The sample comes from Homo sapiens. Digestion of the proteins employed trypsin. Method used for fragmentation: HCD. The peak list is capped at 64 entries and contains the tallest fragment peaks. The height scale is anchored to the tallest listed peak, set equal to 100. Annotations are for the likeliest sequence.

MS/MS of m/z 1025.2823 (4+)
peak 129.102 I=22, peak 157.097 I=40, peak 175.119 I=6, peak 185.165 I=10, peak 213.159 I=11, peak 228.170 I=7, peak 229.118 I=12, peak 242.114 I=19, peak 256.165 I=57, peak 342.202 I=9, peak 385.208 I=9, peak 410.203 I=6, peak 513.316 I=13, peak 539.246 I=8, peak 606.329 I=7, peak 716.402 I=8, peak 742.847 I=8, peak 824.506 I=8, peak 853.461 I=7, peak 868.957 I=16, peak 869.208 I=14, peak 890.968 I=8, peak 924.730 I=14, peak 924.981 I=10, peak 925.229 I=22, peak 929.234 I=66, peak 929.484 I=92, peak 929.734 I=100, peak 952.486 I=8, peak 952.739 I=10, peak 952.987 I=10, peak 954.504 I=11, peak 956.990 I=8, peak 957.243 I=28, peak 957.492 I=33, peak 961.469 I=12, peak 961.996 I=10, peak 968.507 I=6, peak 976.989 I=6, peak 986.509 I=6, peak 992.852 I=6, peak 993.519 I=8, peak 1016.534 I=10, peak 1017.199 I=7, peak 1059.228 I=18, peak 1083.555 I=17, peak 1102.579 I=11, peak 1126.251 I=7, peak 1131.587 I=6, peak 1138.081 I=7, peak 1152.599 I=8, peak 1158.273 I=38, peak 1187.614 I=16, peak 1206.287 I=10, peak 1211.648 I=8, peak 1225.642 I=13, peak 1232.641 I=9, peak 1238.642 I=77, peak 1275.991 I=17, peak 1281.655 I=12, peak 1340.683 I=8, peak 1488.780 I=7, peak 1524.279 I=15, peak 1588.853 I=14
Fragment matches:
y1+ 175.119
y6+ 716.402
y7+ 853.461
y8+ 954.504
y9+ 1083.555
y10+ 1211.648
y10++ 606.329
y11+ 1340.683
y17++ 976.989
y21++ 1225.642
y27++ 1488.780
y27+++ 992.852
y28++ 1524.279
y28+++ 1016.534
y29+++ 1059.228
y32+++ 1158.273
y34+++ 1206.287
y35+++ 1238.642
y35++++ 929.234
y36+++ 1281.655
b1+ 157.097
b2+ 256.165
b3+ 385.208
a1+ 129.102
a2+ 228.170
PGS internal 242.114
LVE internal 342.202
PGSPA internal 410.203
PGSPAE internal 539.246
y35++++ isotope 929.484
y35++++ 2nd isotope 929.734
Putative peptide: [+43.0058]-LVEPGSPAEKAGLLAGDRLVEVNGENVEKETHQQVVSR, probable, 90%
Modified residues: carbamylation on the N-terminus | Formula: C174H289N53O61 | Matched intensity: 65% | Bond coverage: 17 of 37 | Stretches of unproven order: G5-S6, P7-E9, G12-D17, R18-E21, V22-V27, Q33-S37